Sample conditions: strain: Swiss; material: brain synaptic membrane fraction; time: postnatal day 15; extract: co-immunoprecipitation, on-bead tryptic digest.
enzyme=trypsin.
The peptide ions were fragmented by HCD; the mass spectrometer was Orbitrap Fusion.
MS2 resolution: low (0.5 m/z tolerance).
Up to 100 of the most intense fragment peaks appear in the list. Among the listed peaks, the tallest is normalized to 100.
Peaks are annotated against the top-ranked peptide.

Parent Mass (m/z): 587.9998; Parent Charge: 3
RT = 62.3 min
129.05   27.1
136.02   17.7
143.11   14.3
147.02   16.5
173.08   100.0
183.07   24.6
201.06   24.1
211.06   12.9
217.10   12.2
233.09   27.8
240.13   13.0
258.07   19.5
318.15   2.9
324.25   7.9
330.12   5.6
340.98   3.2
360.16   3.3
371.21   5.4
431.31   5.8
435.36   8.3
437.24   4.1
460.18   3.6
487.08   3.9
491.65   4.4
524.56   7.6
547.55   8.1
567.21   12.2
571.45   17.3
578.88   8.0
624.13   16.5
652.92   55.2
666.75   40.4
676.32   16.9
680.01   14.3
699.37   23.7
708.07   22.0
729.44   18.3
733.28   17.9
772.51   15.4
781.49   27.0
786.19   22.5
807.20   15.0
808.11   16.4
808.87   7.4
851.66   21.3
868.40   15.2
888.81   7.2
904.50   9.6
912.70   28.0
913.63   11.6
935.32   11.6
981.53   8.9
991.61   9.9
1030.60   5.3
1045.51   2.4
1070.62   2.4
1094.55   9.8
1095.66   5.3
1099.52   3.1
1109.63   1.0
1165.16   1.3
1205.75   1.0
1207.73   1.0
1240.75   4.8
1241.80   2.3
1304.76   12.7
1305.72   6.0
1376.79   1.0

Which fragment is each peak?
147.02 is y_1, 868.40 is y_7, 981.53 is y_8, 491.65 is y_8++, 1094.55 is y_9, 1207.73 is y_10, 1304.76 is y_11, 652.92 is y_11++, 201.06 is b_2, 330.12 is b_3, 129.05 is y_1-H2O, 708.07 is y_12-H2O++, 772.51 is y_13-H2O++, 183.07 is b_2-H2O, 567.21 is b_10-H2O++, 173.08 is a_2, 781.49 is b_7 or y_13++, 1095.66 is y_9 iso1, 1305.72 is y_11 iso1

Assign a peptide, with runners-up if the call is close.
  SIEQPILLKEGFM(+15.99)IK, confident, 99%